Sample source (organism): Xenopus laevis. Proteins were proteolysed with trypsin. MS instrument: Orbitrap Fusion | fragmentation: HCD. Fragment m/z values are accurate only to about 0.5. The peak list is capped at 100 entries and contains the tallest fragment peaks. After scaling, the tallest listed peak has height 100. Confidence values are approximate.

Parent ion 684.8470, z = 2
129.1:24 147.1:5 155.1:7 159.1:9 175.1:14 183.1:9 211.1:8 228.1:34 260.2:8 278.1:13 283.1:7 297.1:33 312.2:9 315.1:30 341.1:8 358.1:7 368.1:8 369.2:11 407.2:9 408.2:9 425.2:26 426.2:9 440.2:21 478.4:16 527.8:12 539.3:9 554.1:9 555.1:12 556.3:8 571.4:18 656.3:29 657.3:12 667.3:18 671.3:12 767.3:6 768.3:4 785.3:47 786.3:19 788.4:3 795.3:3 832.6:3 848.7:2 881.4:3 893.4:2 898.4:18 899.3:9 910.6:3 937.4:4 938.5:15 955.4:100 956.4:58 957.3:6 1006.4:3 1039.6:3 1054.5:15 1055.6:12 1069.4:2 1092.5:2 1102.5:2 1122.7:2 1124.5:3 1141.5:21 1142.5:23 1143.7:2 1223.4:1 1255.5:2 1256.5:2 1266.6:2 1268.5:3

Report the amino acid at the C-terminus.
R (arginine).

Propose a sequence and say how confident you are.
LNSVGIETDQHR
Est. probability: 0.99

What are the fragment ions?
175.1 -> y1 | 211.1 -> b2-17 | 228.1 -> b2 | 297.1 -> b3-18 | 312.2 -> y2 | 315.1 -> b3 | 440.2 -> y3 | 478.4 -> y8^2+ | 527.8 -> y9^2+ | 555.1 -> y4 | 571.4 -> y10^2+ | 656.3 -> y5 | 657.3 -> y5 M+1 | 767.3 -> y6-18 | 785.3 -> y6 | 786.3 -> y6 M+1 | 881.4 -> y7-17 | 898.4 -> y7 | 899.3 -> y7 M+1 | 937.4 -> y8-18 | 955.4 -> y8 | 956.4 -> y8 M+1 | 1039.6 -> b10-18 | 1054.5 -> y9 | 1055.6 -> y9 M+1 | 1124.5 -> y10-17 | 1141.5 -> y10 | 1255.5 -> y11

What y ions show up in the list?
y1, y2, y3, y4, y5, y6, y7, y8, y9, y10 and y11.

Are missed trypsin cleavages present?
The peptide contains none.

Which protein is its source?
Large ribosomal subunit protein P2 (XELAEV_18022105mg, A0A974D4D1), residues 27 to 38 (shared; other genes: 1).